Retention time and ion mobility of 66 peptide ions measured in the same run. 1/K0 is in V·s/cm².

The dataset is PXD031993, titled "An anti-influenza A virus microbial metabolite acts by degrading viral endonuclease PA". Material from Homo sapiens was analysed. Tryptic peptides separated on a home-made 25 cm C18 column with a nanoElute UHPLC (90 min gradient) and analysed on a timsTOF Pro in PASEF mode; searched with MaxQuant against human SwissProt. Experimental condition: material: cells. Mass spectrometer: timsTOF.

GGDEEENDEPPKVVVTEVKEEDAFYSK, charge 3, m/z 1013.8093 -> 1/K0 1.077, RT 47.1 min
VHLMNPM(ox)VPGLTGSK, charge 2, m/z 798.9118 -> 1/K0 1.063, RT 42.7 min
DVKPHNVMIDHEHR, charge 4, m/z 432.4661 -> 1/K0 0.795, RT 8.1 min
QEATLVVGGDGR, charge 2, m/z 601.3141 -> 1/K0 0.908, RT 22.7 min
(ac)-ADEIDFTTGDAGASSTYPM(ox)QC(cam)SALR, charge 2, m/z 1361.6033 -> 1/K0 1.346, RT 69.1 min
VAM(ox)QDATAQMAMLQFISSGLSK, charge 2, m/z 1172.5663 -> 1/K0 1.303, RT 85.1 min
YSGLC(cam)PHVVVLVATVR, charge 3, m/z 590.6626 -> 1/K0 0.877, RT 58.6 min
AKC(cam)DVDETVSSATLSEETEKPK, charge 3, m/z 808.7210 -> 1/K0 1.061, RT 23.7 min
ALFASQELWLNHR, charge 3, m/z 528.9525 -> 1/K0 0.841, RT 56.6 min
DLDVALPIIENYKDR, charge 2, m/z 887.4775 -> 1/K0 1.224, RT 69.9 min
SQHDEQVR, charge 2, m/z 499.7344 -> 1/K0 0.845, RT 3.8 min
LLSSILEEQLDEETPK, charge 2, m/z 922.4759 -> 1/K0 1.143, RT 66.6 min
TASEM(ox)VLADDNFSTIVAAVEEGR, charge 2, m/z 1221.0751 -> 1/K0 1.306, RT 82.1 min
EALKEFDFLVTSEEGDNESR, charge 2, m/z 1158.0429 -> 1/K0 1.285, RT 62.0 min
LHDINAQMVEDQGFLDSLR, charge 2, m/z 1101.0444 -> 1/K0 1.244, RT 64.4 min
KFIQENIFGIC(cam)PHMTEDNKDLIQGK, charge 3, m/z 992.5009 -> 1/K0 1.058, RT 54.0 min
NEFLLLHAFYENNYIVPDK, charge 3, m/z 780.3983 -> 1/K0 0.954, RT 78.6 min
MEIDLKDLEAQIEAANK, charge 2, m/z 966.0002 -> 1/K0 1.172, RT 75.4 min
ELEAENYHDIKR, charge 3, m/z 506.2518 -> 1/K0 0.820, RT 13.0 min
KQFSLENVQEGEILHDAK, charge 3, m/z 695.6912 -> 1/K0 0.954, RT 41.4 min
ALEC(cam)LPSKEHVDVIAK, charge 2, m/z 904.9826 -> 1/K0 1.154, RT 29.7 min
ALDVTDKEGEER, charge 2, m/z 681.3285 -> 1/K0 1.012, RT 11.1 min
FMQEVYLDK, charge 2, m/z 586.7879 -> 1/K0 0.924, RT 39.5 min
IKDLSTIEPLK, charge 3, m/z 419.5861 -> 1/K0 0.817, RT 35.7 min
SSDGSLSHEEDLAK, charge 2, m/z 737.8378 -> 1/K0 1.050, RT 13.5 min
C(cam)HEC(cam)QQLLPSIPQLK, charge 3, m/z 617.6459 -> 1/K0 0.844, RT 53.6 min
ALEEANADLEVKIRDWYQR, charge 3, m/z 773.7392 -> 1/K0 1.032, RT 55.1 min
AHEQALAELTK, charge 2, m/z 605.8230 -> 1/K0 0.919, RT 20.4 min
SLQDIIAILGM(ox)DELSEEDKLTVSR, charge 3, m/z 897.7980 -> 1/K0 1.009, RT 87.0 min
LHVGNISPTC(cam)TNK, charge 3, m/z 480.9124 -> 1/K0 0.779, RT 19.0 min
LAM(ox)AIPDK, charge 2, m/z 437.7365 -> 1/K0 0.823, RT 31.9 min
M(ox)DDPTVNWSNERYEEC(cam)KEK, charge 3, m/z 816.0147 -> 1/K0 0.980, RT 22.8 min
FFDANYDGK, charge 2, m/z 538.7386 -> 1/K0 0.874, RT 29.2 min
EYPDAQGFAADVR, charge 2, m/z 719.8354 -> 1/K0 1.007, RT 39.5 min
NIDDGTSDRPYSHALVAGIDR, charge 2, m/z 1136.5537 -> 1/K0 1.254, RT 35.1 min
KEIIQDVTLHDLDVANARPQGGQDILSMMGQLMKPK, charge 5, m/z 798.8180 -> 1/K0 1.048, RT 78.8 min
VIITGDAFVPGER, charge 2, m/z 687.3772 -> 1/K0 0.989, RT 50.6 min
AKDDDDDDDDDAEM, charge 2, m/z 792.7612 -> 1/K0 0.992, RT 10.2 min
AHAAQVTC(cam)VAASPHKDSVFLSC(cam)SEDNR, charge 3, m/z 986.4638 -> 1/K0 1.104, RT 25.6 min
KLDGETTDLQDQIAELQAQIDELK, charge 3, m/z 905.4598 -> 1/K0 0.970, RT 82.7 min
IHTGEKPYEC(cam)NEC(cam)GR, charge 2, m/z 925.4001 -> 1/K0 1.099, RT 7.5 min
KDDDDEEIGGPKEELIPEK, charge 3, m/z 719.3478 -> 1/K0 0.905, RT 29.8 min
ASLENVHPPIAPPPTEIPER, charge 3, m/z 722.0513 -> 1/K0 0.911, RT 49.3 min
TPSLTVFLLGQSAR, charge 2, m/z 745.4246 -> 1/K0 1.032, RT 76.0 min
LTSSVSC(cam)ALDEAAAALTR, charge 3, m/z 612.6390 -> 1/K0 0.887, RT 78.4 min
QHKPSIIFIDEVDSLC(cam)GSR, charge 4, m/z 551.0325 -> 1/K0 0.870, RT 57.6 min
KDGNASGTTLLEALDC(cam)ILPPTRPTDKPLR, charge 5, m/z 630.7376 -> 1/K0 0.910, RT 75.0 min
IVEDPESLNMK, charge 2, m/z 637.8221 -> 1/K0 0.939, RT 31.4 min
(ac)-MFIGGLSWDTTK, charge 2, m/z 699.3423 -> 1/K0 0.982, RT 79.1 min
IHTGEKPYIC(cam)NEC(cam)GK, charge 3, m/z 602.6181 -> 1/K0 0.845, RT 9.9 min
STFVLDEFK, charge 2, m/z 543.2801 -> 1/K0 0.883, RT 55.4 min
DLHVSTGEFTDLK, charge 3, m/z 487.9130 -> 1/K0 0.802, RT 44.5 min
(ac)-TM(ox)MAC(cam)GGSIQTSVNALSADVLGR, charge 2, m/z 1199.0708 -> 1/K0 1.292, RT 60.4 min
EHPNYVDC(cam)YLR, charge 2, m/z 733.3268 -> 1/K0 0.998, RT 32.1 min
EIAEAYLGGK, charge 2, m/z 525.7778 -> 1/K0 0.850, RT 29.0 min
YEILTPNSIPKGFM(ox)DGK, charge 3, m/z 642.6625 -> 1/K0 0.850, RT 56.5 min
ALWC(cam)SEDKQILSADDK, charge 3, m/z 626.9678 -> 1/K0 0.855, RT 40.9 min
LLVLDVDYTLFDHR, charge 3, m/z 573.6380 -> 1/K0 0.861, RT 78.7 min
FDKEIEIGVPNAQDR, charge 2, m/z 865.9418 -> 1/K0 1.105, RT 38.2 min
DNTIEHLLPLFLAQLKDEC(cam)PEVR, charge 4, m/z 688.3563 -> 1/K0 0.906, RT 87.5 min
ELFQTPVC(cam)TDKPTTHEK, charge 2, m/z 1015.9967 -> 1/K0 1.183, RT 26.1 min
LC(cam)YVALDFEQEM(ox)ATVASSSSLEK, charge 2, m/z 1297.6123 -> 1/K0 1.323, RT 72.3 min
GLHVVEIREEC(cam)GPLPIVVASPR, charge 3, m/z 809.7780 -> 1/K0 1.078, RT 59.2 min
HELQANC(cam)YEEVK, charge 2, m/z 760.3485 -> 1/K0 1.042, RT 15.2 min
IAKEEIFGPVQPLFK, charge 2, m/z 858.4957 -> 1/K0 1.117, RT 62.3 min
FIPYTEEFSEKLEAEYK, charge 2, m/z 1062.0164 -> 1/K0 1.283, RT 62.7 min